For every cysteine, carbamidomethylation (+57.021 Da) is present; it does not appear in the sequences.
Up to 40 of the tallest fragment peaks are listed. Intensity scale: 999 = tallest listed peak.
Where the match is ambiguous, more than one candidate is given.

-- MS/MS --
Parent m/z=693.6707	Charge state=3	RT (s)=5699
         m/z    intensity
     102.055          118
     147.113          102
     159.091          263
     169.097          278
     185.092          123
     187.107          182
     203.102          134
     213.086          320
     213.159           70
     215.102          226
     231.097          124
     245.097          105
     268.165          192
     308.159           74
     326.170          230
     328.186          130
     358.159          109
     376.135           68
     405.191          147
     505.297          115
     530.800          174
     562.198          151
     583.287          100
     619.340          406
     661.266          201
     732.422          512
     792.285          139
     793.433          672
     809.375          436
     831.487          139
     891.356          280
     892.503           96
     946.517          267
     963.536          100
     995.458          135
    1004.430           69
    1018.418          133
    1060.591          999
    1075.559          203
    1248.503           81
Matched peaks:
- 732.42: y7
- 619.34: y6
- 213.09: b2-H2O
- 891.36: b8
- 946.52: y9
- 1075.56: y10
- 661.27: internal PMM[+15.9949]GEV
- 562.20: internal PMM[+15.9949]GE
- 792.29: b7
- 831.49: y8
- 203.10: a2
- 328.19: internal DVL
- 231.10: b2
- 102.06: Imm-E
- 505.30: y5
- 358.16: internal LED
- 147.11: y1
- 1248.50: b11
- 1004.43: b9
- 376.14: internal PMM[+15.9949]
Top candidate: TEPMM[+15.9949]GEVLEDVLNSGTIK
Confidence in the match: low
Other candidates: TEPM[+15.9949]MGEVLEDVLNSGTIK (low)
Localization is not certain.

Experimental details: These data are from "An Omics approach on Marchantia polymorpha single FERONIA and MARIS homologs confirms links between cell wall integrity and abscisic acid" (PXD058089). This sample is of Marchantia polymorpha origin. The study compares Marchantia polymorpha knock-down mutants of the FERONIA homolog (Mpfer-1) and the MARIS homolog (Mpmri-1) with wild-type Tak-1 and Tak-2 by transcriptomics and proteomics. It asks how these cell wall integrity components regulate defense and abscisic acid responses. The protein sample was treated with trypsin for digestion. The fragmentation method was HCD, and the measurements were made on Q Exactive Plus.